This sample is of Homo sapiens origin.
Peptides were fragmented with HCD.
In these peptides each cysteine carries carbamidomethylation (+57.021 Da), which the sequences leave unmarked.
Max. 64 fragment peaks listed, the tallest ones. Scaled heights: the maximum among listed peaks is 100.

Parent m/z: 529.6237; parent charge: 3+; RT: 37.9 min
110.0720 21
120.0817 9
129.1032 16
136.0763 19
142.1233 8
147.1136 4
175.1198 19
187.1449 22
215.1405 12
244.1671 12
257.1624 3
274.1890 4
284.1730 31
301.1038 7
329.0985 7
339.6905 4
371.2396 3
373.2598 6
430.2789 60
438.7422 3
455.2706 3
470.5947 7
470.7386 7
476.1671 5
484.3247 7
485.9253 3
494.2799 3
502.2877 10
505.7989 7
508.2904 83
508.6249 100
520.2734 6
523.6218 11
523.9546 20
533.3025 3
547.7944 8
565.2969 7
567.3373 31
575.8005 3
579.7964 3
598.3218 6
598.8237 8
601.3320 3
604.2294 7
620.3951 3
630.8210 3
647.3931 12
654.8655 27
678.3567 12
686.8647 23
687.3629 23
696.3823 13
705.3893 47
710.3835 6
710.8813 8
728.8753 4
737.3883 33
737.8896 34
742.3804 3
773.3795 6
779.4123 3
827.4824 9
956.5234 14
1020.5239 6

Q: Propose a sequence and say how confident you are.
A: LTIRYPM[Oxidation]EHGVVR
Assignment confidence: very strong, 99%

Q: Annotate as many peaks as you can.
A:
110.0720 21 imm H
120.0817 9 n/a
129.1032 16 n/a
136.0763 19 imm Y
142.1233 8 n/a
147.1136 4 n/a
175.1198 19 y1+
187.1449 22 a2+
215.1405 12 b2+
244.1671 12 n/a
257.1624 3 y2-NH3+
274.1890 4 y2+
284.1730 31 y5++
301.1038 7 n/a
329.0985 7 n/a
339.6905 4 y6-H2O++
371.2396 3 int(TIR)
373.2598 6 y3+
430.2789 60 y4+
438.7422 3 y8-CH4SO++
455.2706 3 n/a
470.5947 7 n/a
470.7386 7 y8++
476.1671 5 n/a
484.3247 7 b4+
485.9253 3 n/a
494.2799 3 n/a
502.2877 10 n/a
505.7989 7 n/a
508.2904 83 parent-CH4SO+++
508.6249 100 parent-CH4SO+++ isotope
520.2734 6 n/a
523.6218 11 parent-H2O+++
523.9546 20 parent-H2O+++ isotope
533.3025 3 n/a
547.7944 8 n/a
565.2969 7 n/a
567.3373 31 y5+
575.8005 3 n/a
579.7964 3 n/a
598.3218 6 n/a
598.8237 8 n/a
601.3320 3 n/a
604.2294 7 n/a
620.3951 3 n/a
630.8210 3 n/a
647.3931 12 b5+
654.8655 27 y11-CH4SO++
678.3567 12 n/a
686.8647 23 y11++
687.3629 23 y11++ isotope
696.3823 13 y6+
705.3893 47 y12-CH4SO++
710.3835 6 n/a
710.8813 8 n/a
728.8753 4 y12-NH3++
737.3883 33 y12++
737.8896 34 y12++ isotope
742.3804 3 n/a
773.3795 6 n/a
779.4123 3 n/a
827.4824 9 b7-CH4SO+
956.5234 14 b8-CH4SO+
1020.5239 6 b8+

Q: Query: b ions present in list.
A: b2, b4, b5 and b8.

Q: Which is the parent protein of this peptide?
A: Beta-centractin (ACTR1B, P42025), residues 69 to 81.